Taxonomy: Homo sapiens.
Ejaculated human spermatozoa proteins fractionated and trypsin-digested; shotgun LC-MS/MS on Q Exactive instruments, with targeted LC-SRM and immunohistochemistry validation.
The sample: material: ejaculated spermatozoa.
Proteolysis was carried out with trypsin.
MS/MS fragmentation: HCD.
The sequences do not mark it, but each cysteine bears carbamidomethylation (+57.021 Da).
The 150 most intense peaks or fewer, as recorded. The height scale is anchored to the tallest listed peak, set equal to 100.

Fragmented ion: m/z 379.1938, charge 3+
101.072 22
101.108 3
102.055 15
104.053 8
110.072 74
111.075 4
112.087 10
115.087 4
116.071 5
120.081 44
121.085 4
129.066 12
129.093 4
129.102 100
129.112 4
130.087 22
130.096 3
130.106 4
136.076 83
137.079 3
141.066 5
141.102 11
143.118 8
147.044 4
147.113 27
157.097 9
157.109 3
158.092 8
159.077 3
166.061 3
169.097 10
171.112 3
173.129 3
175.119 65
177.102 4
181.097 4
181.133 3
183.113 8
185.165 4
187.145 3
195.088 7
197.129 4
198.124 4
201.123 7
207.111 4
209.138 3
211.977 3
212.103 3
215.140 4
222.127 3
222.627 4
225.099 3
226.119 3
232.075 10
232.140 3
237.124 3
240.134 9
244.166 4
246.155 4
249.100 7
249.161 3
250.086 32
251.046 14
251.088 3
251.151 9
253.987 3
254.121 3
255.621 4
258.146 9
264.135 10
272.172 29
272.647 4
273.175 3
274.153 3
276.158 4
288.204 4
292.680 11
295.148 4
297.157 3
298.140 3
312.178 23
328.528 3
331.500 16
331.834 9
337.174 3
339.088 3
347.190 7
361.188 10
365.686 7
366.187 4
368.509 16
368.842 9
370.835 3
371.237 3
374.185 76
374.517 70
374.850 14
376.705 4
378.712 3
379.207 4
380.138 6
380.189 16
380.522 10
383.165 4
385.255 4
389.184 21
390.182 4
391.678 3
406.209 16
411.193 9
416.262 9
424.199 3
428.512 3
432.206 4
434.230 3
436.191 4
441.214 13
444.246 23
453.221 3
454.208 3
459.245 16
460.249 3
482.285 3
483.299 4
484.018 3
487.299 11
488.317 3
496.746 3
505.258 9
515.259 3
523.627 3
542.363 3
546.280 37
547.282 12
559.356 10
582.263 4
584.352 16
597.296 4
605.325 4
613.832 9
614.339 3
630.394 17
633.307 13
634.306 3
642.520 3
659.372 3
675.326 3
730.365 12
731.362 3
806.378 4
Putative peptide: KYNPSSFHR - confident, 99%
Modifications: none; Molecular formula: C51H74N16O14; Monoisotopic mass: 1134.5570 Da; Precursor mass error: +2.2 ppm; Bonds covered: 6 of 8; Source protein: EF-hand domain-containing family member B (EFHB, Q8N7U6); Location: 436-444; Species: Homo sapiens; Neutral mass: 1134.560 Da
Assigned peaks:
ion	m/z
immonium Y	136.076
immonium H	110.072
y1	175.119
immonium F	120.081
y4	546.280
y2	312.178
b3-NH3	389.184
y3	459.245
b3	406.209
y5	633.307
y6	730.365
y4 13C	547.282
immonium R-NH3	112.087
y1-NH3	158.092
y6 2+	365.686
y2-NH3	295.148
immonium F 13C	121.085
b7-H2O	806.378
immonium H 13C	111.075
y6 2+ 13C	366.187
y3 13C	460.249
immonium Y 13C	137.079
a1	101.108
y5 13C	634.306
y6 13C	731.362
b2-H2O	274.153
y1-H2O	157.109